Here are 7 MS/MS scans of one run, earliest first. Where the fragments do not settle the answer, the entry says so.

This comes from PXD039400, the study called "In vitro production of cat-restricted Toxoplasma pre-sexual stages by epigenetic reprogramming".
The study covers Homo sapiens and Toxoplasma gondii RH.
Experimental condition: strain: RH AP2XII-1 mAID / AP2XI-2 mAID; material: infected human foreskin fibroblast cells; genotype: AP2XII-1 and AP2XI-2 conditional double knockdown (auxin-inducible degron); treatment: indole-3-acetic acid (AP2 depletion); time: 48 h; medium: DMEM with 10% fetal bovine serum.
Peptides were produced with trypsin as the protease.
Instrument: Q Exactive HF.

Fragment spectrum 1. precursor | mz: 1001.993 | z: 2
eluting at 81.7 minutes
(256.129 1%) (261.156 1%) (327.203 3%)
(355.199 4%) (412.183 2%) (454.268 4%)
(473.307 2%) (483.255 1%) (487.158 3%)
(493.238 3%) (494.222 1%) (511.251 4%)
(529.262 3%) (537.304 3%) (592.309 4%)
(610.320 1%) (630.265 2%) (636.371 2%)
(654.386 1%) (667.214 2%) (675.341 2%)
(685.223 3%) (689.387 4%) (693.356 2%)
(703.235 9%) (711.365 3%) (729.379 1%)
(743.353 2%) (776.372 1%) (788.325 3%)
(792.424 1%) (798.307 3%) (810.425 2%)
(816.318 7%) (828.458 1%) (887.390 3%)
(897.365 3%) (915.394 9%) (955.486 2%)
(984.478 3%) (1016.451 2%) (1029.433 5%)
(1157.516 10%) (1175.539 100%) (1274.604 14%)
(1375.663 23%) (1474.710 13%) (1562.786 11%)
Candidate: SSPTGVVTVPC[Carbamidomethyl]NDTDLVNK, 0.90
Protein's organism: Toxoplasma gondii
Residues whose order the peaks leave open: S1-V6, P10-D13, T14-D15, L16-V17, N18-K19
Peak assignments: y2 = 261.156, y4 = 473.307, y6 = 689.387, y10 = 1175.539, y11 = 1274.604, y12 = 1375.663, y13 = 1474.710, b6 = 529.262, b8 = 729.379, b9 = 828.458, y10-H2O = 1157.516, b5-H2O = 412.183, b6-H2O = 511.251, b7-H2O = 610.320, b8-H2O = 711.365, b9-H2O = 810.425, internal PTG = 256.129, internal LVN = 327.203, internal PTGV = 355.199, internal PTGVV = 454.268, internal PC[Carbamidomethyl]ND = 487.158, internal PC[Carbamidomethyl]NDTD = 703.235

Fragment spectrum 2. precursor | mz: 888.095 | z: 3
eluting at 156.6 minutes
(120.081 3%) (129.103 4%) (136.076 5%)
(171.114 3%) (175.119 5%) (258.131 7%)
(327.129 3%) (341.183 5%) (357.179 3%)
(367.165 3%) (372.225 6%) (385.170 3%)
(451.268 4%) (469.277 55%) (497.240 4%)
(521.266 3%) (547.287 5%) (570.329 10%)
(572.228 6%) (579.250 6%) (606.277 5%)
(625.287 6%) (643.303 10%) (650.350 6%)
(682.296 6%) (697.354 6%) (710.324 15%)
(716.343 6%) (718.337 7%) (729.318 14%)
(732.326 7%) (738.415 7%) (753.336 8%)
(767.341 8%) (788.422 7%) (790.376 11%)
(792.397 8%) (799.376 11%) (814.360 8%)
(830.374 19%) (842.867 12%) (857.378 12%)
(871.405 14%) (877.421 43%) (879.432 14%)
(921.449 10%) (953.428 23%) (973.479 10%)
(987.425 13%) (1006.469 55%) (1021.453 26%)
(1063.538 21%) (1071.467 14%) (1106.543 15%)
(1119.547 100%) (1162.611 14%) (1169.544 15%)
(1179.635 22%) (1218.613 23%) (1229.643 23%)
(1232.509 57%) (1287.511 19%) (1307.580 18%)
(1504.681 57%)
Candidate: AVAGESGAAN[Deamidated]GSDSGPLVLEFC[Carbamidomethyl]TPPQK as its M+2 isotope, 0.85; AVAGESGAANGSDSGPLVLEFC[Carbamidomethyl]TPPQK as its M+3 isotope, 0.05
Deamidation and a 13C precursor both add about 1 Da.
Protein's organism: Toxoplasma gondii
Residues whose order the peaks leave open: A1-V2, A3-A8, A9-G15, P16-L17, F21-C22, P25-K27
Peak assignments (top candidate): y3 = 372.225, y4 = 469.277, y5 = 570.329, y7 = 877.421, y8 = 1006.469, y9 = 1119.547, y10 = 1218.613, b2 = 171.114, b8 = 643.303, b15 = 1232.509, y1-H2O = 129.103, y4-H2O = 451.268, y16-NH3 2+ = 879.432, b6-H2O = 497.240, b8-H2O = 625.287, internal VAGE = 357.179, immonium F = 120.081

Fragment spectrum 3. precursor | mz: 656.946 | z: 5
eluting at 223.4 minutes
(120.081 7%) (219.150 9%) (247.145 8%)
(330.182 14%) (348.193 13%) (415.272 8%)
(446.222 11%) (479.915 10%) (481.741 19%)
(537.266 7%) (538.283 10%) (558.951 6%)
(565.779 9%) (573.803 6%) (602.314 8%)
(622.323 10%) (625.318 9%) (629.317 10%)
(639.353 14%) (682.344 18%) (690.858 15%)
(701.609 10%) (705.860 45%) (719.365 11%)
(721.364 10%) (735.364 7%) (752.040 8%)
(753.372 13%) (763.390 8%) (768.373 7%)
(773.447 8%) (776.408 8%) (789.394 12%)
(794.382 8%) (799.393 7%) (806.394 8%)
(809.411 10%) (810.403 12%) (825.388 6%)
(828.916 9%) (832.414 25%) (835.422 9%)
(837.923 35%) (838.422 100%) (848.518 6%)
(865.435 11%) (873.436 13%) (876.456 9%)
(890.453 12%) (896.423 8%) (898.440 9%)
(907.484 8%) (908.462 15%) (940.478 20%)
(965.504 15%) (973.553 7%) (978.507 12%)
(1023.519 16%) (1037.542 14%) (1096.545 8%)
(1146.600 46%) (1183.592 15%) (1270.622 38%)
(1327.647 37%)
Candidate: VFTLPPLPYAHDALAPH[Carbamidomethyl]ISSETLQFHHGK, 0.65
Peak assignments: y5 = 625.318, y6 = 753.372, y9 = 1096.545, y10 = 1183.592, y11 = 1270.622, y13 2+ = 789.394, y14 2+ = 837.923, y14 3+ = 558.951, y15 2+ = 873.436, y17 2+ = 965.504, y18 3+ = 682.344, y22 3+ = 838.422, y24 3+ = 908.462, y26 3+ = 978.507, b2 = 247.145, b3 = 348.193, y14-H2O 2+ = 828.916, b3-H2O = 330.182, a2 = 219.150, internal PPLPYA = 639.353, immonium F = 120.081

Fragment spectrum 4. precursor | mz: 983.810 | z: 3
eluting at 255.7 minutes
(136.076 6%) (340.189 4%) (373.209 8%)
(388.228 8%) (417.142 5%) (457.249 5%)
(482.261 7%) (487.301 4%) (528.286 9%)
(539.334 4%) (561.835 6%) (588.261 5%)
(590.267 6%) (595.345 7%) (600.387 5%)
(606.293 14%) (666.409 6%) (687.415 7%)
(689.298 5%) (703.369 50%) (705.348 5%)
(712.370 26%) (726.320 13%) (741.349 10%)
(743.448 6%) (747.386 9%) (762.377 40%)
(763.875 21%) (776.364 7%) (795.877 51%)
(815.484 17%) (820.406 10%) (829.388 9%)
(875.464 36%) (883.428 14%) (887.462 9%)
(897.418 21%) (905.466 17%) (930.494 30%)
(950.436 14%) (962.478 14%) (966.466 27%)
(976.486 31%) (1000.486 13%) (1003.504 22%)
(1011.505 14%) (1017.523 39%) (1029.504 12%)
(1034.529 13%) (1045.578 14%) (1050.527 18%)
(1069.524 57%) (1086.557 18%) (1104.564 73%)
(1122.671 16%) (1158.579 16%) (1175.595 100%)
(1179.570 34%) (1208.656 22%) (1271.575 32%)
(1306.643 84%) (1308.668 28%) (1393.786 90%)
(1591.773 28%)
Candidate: TFDTYIGQGYVIPGM[Oxidation]DEGLLGVC[Carbamidomethyl]IGEK as its M+1 isotope, 0.80; TFDTYIGQGYVIP[Oxidation]GMDEGLLGVC[Carbamidomethyl]IGEK as its M+1 isotope, 0.10
These differ only in where the modification sits.
Protein's organism: Homo sapiens
Peak assignments (top candidate): y5 = 606.293, y6 = 705.348, y7 = 762.377, y8 = 875.464, y10 = 1045.578, y15 2+ = 795.877, b6 = 741.349, y15-CH4SO 2+ = 763.875, y19-NH3 2+ = 1003.504, immonium Y = 136.076

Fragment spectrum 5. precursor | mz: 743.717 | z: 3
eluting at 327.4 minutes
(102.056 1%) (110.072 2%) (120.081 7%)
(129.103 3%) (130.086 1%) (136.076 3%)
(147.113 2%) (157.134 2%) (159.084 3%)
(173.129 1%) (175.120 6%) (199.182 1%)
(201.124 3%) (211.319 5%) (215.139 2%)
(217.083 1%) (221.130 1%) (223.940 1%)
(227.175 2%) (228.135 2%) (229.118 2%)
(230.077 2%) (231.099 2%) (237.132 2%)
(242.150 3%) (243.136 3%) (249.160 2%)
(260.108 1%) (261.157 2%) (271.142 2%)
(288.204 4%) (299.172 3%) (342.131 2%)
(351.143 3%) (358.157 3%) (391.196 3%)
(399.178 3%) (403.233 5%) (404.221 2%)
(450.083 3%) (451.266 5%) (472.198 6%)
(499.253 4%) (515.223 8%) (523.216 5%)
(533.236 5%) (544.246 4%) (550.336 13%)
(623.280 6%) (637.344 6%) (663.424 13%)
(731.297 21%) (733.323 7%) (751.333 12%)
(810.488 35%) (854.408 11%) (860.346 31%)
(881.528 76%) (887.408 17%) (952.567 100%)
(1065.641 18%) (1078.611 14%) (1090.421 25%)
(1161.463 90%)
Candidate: GRGEDSEETEAIAAFLVYLR as its M+3 isotope, 0.99
Protein's organism: Toxoplasma gondii
Residues whose order the peaks leave open: G1-D5, S6-E7, T9-E10
Peak assignments: y1 = 175.120, y2 = 288.204, y3 = 451.266, y4 = 550.336, y5 = 663.424, y6 = 810.488, y7 = 881.528, y8 = 952.567, y9 = 1065.641, b5 = 515.223, b7 = 731.297, b8 = 860.346, b10 = 1090.421, b11 = 1161.463, b9-H2O 2+ = 472.198, internal SE = 217.083, internal ET = 231.099, internal IAAF = 403.233, immonium E = 102.056, immonium F = 120.081, immonium Y = 136.076

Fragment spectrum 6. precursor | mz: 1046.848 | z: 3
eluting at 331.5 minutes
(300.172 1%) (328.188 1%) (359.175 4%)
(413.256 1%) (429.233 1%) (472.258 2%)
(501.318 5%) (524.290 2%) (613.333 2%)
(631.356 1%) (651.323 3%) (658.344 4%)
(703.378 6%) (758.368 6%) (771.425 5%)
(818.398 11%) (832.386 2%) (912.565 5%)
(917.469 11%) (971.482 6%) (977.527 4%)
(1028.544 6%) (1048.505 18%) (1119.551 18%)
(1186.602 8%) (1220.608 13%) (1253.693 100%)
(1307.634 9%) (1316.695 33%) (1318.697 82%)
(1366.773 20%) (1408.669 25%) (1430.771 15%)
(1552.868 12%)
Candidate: ESNPQKPEFMLVDLVTSTAMVDSDGGIVR as its M+3 isotope, 0.65; ESN[Deamidated]PQKPEFMLVDLVTSTAMVDSDGGIVR as its M+2 isotope, 0.20
Deamidation and a 13C precursor both add about 1 Da.
Protein's organism: Toxoplasma gondii
Peak assignments (top candidate): y5 = 501.318, y7 = 703.378, y8 = 818.398, y9 = 917.469, y10 = 1048.505, y11 = 1119.551, y12 = 1220.608, y13 = 1307.634, y14 = 1408.669, b11 2+ = 651.323, b13 2+ = 758.368, internal LVD = 328.188

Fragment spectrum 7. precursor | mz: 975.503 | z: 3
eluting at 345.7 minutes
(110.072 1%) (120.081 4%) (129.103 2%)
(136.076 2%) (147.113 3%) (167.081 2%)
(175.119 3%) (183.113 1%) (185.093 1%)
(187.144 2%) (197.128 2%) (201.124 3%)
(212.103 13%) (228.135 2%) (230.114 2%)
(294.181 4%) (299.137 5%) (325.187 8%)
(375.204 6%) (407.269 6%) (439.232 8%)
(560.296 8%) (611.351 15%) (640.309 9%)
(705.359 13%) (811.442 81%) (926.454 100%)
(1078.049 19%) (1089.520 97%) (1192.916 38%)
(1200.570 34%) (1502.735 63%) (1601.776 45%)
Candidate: VSPNINFLISHTVGDIQYN[Deamidated]AEGFLFK, 0.90
Protein's organism: Toxoplasma gondii
Residues whose order the peaks leave open: V1-T12, G14-Q17, A20-E21, G22-F23
Peak assignments: y1 = 147.113, y2 = 294.181, y3 = 407.269, y5 = 611.351, y7 = 811.442, y8 = 926.454, y9 = 1089.520, y13 = 1502.735, y14 = 1601.776, y1-H2O = 129.103, y10-NH3 = 1200.570, internal SP-H2O = 167.081, internal IS-H2O = 183.113, internal SP = 185.093, internal IS = 201.124, internal PN = 212.103, internal NI = 228.135, internal SPN = 299.137, internal PNI = 325.187, internal INF = 375.204, internal PNIN = 439.232, immonium H = 110.072, immonium F = 120.081, immonium Y = 136.076